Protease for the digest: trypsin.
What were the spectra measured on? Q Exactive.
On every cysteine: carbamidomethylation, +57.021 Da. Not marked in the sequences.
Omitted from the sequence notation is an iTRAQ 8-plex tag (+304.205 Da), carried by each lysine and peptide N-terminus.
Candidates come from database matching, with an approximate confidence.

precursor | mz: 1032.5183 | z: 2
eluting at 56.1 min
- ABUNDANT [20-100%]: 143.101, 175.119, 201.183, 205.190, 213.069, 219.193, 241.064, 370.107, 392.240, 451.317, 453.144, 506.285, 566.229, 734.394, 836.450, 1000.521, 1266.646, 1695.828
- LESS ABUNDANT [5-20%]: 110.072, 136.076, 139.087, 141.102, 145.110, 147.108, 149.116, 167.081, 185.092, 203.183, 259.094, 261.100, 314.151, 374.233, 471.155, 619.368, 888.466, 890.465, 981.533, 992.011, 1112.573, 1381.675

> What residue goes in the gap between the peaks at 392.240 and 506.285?
Observed difference: 114.045. Matching residue: asparagine (N). Residue mass: 114.043.

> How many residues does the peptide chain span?
Peptide length = 15 residues.

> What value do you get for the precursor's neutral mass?
2063.022 Da, obtained as 2 × (m/z − 1.00728).

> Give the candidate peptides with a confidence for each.
SNIDAM[Oxidation]FEAYISNLR [almost certain, 99%]

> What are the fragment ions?
136.076 → imm Y
175.119 → y1
392.240 → b1
506.285 → b2
619.368 → b3
734.394 → b4
836.450 → y7
888.466 → b6-CH4SO
1000.521 → precursor-CH4SO^2+
1112.573 → y9
1266.646 → y11-CH4SO
1381.675 → y12-CH4SO

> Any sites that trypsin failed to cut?
None present.